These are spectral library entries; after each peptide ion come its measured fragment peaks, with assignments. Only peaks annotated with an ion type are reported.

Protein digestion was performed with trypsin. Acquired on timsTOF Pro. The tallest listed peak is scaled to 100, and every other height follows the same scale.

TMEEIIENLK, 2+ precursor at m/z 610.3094
{233.092, 18.93%} <b2>, {372.169, 42.97%} <internal-EEI>, {390.131, 21.25%} <internal-MEE>, {491.174, 32.40%} <b4>, {503.276, 68.41%} <y4>, {616.357, 97.80%} <y5>,
{729.442, 88.38%} <y6>, {858.478, 72.36%} <y7>, {969.519, 19.86%} <y8-H2O>, {970.504, 11.38%} <y8-NH3>, {987.520, 100.00%} <y8>
Match confidence: confident, 99%

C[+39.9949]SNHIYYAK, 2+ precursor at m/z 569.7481
{218.148, 3.64%} <y2>, {277.152, 2.87%} <internal-IY>, {299.137, 2.89%} <internal-YY-CO>, {327.073, 1.48%} <b3-H2O>, {327.133, 1.90%} <internal-YY>, {381.209, 13.93%} <y3>,
{397.708, 3.98%} <y6++>, {398.168, 1.24%} <internal-YYA>, {414.209, 1.34%} <internal-HIY>, {440.214, 3.67%} <internal-IYY>, {446.214, 2.04%} <y7-NH3++>, {454.144, 63.04%} <a4>,
{454.732, 1.25%} <y7++>, {464.130, 3.12%} <b4-H2O>, {465.116, 9.57%} <b4-NH3>, {482.139, 100.00%} <b4>, {498.248, 1.24%} <y8++>, {528.251, 1.30%} <internal-NHIY>,
{544.270, 25.29%} <y4>, {560.739, 1.16%} <precursor-H2O++>, {561.233, 7.76%} <precursor-NH3++>, {567.228, 31.20%} <a5>, {577.211, 4.77%} <b5-H2O>, {578.198, 9.48%} <b5-NH3>,
{595.222, 88.67%} <b5>, {657.352, 20.04%} <y5>, {730.289, 12.37%} <a6>, {740.272, 1.55%} <b6-H2O>, {741.258, 7.85%} <b6-NH3>, {758.284, 83.64%} <b6>,
{794.411, 5.96%} <y6>, {893.348, 12.43%} <a7>, {904.324, 3.41%} <b7-NH3>, {921.348, 24.30%} <b7>, {974.373, 1.21%} <b8-H2O>, {992.382, 9.42%} <b8>
Match confidence: fairly confident, 90%

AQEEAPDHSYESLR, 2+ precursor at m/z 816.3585
{200.102, 4.19%} <b2>, {259.089, 4.99%} <internal-EE>, {288.203, 4.50%} <y2>, {329.139, 12.68%} <b3>, {330.126, 4.57%} <internal-EEA>, {375.234, 10.64%} <y3>,
{440.174, 5.84%} <b4-H2O>, {441.154, 7.61%} <b4-NH3>, {458.185, 30.24%} <b4>, {501.228, 7.72%} <a5>, {512.194, 4.07%} <b5-NH3>, {529.221, 33.84%} <b5>,
{543.247, 4.11%} <y9-H2O++>, {552.254, 27.12%} <y9++>, {587.767, 6.42%} <y10++>, {643.290, 14.25%} <y11-H2O++>, {667.330, 7.65%} <y5>, {716.815, 31.89%} <y12++>,
{754.371, 18.33%} <y6>, {771.827, 4.27%} <y13-H2O++>, {780.841, 6.49%} <y13++>, {807.356, 24.28%} <precursor-H2O++>, {850.358, 9.33%} <a8>, {878.354, 5.95%} <b8>,
{891.424, 19.40%} <y7>, {1006.432, 5.53%} <y8>, {1103.502, 100.00%} <y9>, {1174.525, 22.32%} <y10>
Match confidence: confident, 99%